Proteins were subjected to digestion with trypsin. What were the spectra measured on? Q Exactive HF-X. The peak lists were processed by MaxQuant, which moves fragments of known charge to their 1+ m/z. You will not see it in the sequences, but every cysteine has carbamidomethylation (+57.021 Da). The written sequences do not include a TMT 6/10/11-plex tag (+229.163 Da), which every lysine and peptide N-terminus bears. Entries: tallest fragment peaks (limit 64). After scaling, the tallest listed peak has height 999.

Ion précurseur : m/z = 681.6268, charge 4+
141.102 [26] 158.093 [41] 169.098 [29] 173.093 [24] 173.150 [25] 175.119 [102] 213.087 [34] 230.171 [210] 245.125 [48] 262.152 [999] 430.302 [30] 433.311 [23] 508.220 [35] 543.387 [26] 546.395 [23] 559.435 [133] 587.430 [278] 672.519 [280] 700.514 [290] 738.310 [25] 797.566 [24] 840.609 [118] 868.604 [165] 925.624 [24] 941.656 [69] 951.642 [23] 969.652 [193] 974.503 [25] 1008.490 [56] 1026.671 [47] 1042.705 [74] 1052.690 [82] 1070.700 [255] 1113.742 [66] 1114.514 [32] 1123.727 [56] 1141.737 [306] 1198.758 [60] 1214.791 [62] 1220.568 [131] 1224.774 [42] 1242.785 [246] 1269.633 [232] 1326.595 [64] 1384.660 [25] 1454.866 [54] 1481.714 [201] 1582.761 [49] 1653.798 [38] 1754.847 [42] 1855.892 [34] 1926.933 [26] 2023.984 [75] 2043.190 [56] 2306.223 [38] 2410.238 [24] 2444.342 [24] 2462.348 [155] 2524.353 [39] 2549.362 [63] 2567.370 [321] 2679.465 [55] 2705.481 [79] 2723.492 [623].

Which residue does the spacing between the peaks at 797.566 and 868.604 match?
The residue mass of alanine (A) is 71.037, which matches the gap of 71.038.

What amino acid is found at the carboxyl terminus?
Arginine, i.e. R.

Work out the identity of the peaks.
ion	m/z
y1 +R	175.119
y2 +S	262.152
y4 +MD	508.220
y6 +TE	738.310
y9 +SSK	1269.633
y10 +D	1384.660
y11 +P	1481.714
y12 +T	1582.761
y13 +A	1653.798
y14 +T	1754.847
y15 +T	1855.892
y16 +A	1926.933
y17 +P	2023.984
b1 +K	587.430
b2 +L	700.514
b3 +P	797.566
b4 +A	868.604
b5 +T	969.652
b6 +T	1070.700
b7 +A	1141.737
b8 +T	1242.785
b10 +PD	1454.866
b17	2462.348
b18 +S	2549.362
y1-NH3	158.093
y2-NH3	245.125
b5-H2O	951.642
b6-H2O	1052.690
b7-H2O	1123.727
b8-H2O	1224.774
b17-H2O	2444.342
a1	559.435
a2	672.519
a4	840.609
a5	941.656
a6	1042.705
a7	1113.742
a8	1214.791
precursor	2723.492
internal PA-CO	141.102
internal PA	169.098
internal AT	173.093
internal PD	213.087
intact tag	230.171

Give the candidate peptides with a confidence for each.
KLPATTATPDSSKTEMDSR
Estimated confidence: very high
Lower-ranked matches: none found